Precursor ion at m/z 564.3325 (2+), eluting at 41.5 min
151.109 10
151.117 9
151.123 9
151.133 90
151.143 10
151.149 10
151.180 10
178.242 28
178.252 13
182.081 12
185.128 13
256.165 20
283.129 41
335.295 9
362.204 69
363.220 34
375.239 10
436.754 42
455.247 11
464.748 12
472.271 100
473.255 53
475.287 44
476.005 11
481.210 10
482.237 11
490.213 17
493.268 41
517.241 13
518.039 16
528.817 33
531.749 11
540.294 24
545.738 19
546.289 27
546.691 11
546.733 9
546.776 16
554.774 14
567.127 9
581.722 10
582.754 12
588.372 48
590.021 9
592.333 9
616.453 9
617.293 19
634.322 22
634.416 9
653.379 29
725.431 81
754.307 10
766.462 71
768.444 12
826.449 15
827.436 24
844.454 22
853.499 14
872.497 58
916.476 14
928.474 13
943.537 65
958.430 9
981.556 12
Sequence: ALAFHLISQK, probability 0.99
PTMs: none; Molecular formula: C53H86N14O13; Monoisotopic mass: 1126.6499 Da; Mass error: +0.5 ppm; Bonds covered: 9 of 9; Species: Homo sapiens; Neutral mass: 1126.650 Da; Residues whose order the peaks leave open: none
Labelled peaks: [(362.204, "y3"), (475.287, "y4"), (588.372, "y5"), (725.431, "y6"), (363.220, "y6(2+)"), (872.497, "y7"), (436.754, "y7(2+)"), (943.537, "y8"), (472.271, "y8(2+)"), (528.817, "y9(2+)"), (185.128, "b2"), (256.165, "b3"), (540.294, "b5"), (653.379, "b6"), (766.462, "b7"), (853.499, "b8"), (981.556, "b9")]

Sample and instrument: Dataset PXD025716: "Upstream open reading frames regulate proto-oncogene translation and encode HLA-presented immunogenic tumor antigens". Species of origin: Homo sapiens. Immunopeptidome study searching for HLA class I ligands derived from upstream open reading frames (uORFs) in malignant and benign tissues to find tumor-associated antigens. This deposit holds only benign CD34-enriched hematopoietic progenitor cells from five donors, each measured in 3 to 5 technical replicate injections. Experimental condition: material: CD34-enriched hematopoietic progenitor cells from mobilized blood; clinical group: benign (no hematological malignancy); extract: HLA class I peptides (W6/32 immunoaffinity); method: nano-LC-MS/MS, Orbitrap Fusion Lumos, CID, positive. The workflow contained no protease digestion step. Ion dissociation was performed by CID.